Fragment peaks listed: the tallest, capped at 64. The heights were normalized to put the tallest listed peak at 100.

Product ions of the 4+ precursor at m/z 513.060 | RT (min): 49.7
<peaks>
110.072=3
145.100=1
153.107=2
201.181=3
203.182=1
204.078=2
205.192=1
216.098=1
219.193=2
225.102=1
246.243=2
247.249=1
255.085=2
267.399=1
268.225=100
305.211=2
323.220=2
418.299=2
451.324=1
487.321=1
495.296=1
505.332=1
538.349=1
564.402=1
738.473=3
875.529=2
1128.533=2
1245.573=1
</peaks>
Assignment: (itraq8)-ISQLESLVHSLSK(itraq8) - 90%
Calculated mass: 2048.2091 Da | Explained intensity: 10% | Backbone bonds with an ion: 6 of 12 | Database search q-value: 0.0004 | Source protein: Midasin (Mdn1, A2ANY6) | Organism: Mus musculus | Observed mass: 2048.211 Da
Identified fragments:
<peaks>
110.072=3 imm H
145.100=1 ?
153.107=2 ?
201.181=3 ?
203.182=1 ?
204.078=2 ?
205.192=1 ?
216.098=1 ?
219.193=2 ?
225.102=1 ?
246.243=2 ?
247.249=1 ?
255.085=2 ?
267.399=1 ?
268.225=100 ?
305.211=2 ?
323.220=2 ?
418.299=2 b1
451.324=1 y1
487.321=1 b2-H2O
495.296=1 ?
505.332=1 b2
538.349=1 y2
564.402=1 ?
738.473=3 y4
875.529=2 b5
1128.533=2 ?
1245.573=1 ?
</peaks>

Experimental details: The sample material stems from Mus musculus. Experimental condition: material: cultured fibroblast cells; time: 24 h treatment; medium: DMEM with 10% fetal bovine serum; mixed in run: normal NIH-3T3 and Ras-transformed NIH-3T3 cells treated with vehicle (DMSO), geldanamycin, PU-H71 or pochoxime A. The protease used was trypsin. MS instrument: TripleTOF 5600.